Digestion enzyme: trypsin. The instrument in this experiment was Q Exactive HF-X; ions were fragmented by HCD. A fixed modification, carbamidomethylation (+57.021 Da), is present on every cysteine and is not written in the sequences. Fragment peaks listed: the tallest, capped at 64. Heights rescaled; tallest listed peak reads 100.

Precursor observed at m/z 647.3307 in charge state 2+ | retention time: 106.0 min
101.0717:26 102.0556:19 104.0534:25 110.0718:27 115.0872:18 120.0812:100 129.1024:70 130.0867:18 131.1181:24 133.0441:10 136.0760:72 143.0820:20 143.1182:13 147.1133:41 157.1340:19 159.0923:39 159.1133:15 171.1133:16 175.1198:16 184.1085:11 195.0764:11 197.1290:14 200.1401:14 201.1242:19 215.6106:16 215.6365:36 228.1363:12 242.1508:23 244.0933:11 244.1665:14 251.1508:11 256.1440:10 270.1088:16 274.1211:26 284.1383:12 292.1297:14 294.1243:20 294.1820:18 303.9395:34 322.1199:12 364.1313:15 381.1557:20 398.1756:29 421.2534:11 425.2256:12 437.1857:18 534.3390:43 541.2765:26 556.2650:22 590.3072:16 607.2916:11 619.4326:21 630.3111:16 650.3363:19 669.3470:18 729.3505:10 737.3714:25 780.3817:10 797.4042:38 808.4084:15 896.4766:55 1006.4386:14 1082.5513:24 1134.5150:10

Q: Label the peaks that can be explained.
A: y1 at 147.1133; y2 at 294.1820; y3 at 425.2256; y4 at 556.2650; y5 at 669.3470; y6 at 797.4042; y7 at 896.4766; y8 at 1082.5513; y9^2+ at 590.3072; y1-H2O at 129.1024; y1-NH3 at 130.0867; y6-NH3 at 780.3817; b2-NH3 at 195.0764; b3-NH3 at 381.1557; b5-H2O at 607.2916; a2 at 184.1085; Imm-Q at 101.0717; Imm-M at 104.0534; Imm-F at 120.0812; Imm-W at 159.0923

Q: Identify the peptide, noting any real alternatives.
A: NPWVQIMMFK
Chance of being right: 99%
Other contenders: -

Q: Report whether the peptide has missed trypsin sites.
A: The peptide contains none.

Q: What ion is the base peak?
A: Identity of m/z 120.0812: Imm-F - the immonium ion of phenylalanine.